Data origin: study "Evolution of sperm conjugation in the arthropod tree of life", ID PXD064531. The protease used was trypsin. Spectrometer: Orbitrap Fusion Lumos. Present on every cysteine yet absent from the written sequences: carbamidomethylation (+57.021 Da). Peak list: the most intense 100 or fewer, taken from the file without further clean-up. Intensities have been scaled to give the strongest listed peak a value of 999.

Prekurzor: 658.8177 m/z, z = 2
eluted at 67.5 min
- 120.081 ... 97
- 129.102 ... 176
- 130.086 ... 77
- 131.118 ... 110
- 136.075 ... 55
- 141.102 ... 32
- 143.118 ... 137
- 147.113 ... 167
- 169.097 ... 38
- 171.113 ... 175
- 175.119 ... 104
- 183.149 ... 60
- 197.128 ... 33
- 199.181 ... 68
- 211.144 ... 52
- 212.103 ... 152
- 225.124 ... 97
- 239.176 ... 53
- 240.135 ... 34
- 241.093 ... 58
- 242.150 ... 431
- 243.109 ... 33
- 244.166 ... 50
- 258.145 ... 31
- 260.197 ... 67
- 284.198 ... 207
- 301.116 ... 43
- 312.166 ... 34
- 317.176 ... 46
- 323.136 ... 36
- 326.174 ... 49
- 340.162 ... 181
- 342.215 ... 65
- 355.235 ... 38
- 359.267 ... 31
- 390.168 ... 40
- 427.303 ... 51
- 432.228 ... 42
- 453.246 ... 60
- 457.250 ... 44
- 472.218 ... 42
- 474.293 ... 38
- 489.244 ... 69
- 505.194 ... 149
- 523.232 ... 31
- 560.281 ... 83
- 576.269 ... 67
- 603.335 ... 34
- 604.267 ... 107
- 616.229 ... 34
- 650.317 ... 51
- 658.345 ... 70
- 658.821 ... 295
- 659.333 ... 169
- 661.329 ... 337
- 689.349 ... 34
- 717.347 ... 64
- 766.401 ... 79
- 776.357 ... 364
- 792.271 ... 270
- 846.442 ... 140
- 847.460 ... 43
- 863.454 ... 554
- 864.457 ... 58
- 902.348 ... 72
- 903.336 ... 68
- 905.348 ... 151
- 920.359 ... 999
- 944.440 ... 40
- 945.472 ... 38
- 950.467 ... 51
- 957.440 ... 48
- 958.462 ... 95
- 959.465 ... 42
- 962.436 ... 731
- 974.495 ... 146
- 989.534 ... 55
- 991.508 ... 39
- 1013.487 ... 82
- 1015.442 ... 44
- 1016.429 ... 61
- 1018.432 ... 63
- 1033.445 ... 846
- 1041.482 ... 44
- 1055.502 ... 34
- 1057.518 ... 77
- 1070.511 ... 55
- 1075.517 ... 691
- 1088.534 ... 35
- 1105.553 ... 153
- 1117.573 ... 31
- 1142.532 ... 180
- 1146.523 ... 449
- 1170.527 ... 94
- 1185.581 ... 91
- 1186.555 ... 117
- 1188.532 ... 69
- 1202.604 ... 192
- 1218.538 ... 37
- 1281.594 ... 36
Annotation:
- 147.11: y1 +K
- 920.36: y8
- 1033.45: y9 +L
- 1146.52: y10 +L
- 171.11: b2 +GL
- 284.20: b3 +L
- 1170.53: b11
- 129.10: y1-18
- 130.09: y1-17
- 902.35: y8-18
- 903.34: y8-17
- 1015.44: y9-18
- 143.12: a2
- 1142.53: a11
- 658.82: precursor^2
- 242.15: int(LGA)
- 355.24: int(LLGA)
- 136.08: immonium Y
ID: GLLLGAYNGCEK plus a sodium ion in place of a proton (+21.982 Da), site not determined
Estimated confidence: tentative
Measured neutral mass: 1315.621 Da